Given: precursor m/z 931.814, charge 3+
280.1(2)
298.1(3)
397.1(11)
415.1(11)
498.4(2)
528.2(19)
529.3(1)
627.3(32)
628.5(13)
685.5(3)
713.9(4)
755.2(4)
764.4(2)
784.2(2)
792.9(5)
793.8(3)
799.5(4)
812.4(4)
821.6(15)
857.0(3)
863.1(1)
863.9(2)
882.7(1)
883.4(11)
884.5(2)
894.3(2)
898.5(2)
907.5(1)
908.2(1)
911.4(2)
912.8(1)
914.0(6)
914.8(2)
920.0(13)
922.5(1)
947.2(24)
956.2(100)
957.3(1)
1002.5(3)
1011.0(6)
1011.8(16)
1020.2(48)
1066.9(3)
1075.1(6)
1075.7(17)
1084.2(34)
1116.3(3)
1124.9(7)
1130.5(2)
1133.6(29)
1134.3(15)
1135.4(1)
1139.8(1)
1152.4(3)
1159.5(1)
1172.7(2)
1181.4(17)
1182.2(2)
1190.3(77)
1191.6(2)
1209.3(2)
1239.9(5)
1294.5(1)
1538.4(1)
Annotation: y7 at 799.5, y12²⁺ at 685.5, y13²⁺ +G at 713.9, y14²⁺ +T at 764.4, y15²⁺ +G at 792.9, y16²⁺ +G at 821.6, y17²⁺ +A at 857.0, y19²⁺ +PT at 956.2, y20²⁺ +Q at 1020.2, y21²⁺ +Q at 1084.2, y22²⁺ +V at 1133.6, y23²⁺ +I at 1190.3, y26³⁺ +TTV at 894.3, b4 at 415.1, b5 +I at 528.2, b6 +V at 627.3, b8 +QQ at 883.4, y16-H2O²⁺ at 812.4, y20-H2O²⁺ at 1011.0, y21-H2O²⁺ at 1075.1, y21-NH3²⁺ at 1075.7, b3-H2O at 298.1, b4-H2O at 397.1, b12-H2O at 1191.6, y19-H2O²⁺ or y19-NH3²⁺ at 947.2, b5 iso1 at 529.3, b6 iso1 at 628.5, b8 iso1 at 884.5
Putative IDs:
#1 (ac)-ATTVIVQQPTAGGTGNPLM(ox)VSTIEGHR: confident
PTMs: acetylation on the N-terminus and oxidation on M19; Formula: C118H197N35O41S; Calculated mass: 2792.4127 Da; Intensity explained: 78%; Measured neutral mass: 2792.420 Da; Residues the ladder does not order: T2-V4, P9-T10, N16-V20, S21-R27

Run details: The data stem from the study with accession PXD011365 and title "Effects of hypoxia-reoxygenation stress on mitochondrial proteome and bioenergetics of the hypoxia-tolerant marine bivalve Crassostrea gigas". Sample source (organism): Magallana gigas. Enzyme used for proteolysis: trypsin. Frag. method: CID. Fragment m/z values are accurate only to about 0.5.